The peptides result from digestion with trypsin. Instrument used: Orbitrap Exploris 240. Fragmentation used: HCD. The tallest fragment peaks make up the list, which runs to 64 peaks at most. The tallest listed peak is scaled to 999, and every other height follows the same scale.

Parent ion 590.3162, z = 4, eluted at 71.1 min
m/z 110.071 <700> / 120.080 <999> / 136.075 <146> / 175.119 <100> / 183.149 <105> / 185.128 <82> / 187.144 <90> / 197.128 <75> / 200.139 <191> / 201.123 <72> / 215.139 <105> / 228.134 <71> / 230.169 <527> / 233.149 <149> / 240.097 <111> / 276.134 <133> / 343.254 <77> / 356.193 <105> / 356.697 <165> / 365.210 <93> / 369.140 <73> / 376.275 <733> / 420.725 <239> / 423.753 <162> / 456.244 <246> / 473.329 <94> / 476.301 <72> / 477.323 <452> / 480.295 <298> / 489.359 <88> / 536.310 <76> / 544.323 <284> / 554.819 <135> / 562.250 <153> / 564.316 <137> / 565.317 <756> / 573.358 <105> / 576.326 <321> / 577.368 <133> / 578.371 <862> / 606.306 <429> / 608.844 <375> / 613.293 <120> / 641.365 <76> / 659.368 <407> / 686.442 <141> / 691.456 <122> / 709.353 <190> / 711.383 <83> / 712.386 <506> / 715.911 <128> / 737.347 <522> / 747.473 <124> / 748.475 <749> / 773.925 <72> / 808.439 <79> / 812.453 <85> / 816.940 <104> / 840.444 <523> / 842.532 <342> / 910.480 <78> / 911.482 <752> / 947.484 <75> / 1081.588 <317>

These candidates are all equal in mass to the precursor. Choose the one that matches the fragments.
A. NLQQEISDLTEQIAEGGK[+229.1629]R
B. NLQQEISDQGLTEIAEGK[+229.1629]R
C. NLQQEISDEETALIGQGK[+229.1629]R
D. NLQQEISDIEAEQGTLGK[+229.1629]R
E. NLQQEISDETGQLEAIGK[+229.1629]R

Answer: A
Matches (b and y ions) = 11 for A, 6 for B, 6 for C, 7 for D and 6 for E.

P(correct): 99%
Interpreted peaks:
175.119 → y1
200.139 → a2
228.134 → b2
230.169 → intact tag
356.193 → b3
423.753 → y6²⁺
480.295 → y7²⁺
544.323 → y8²⁺
608.844 → y9²⁺
613.293 → b5
659.368 → y10²⁺
709.353 → b6-NH3
715.911 → y11²⁺
816.940 → y13²⁺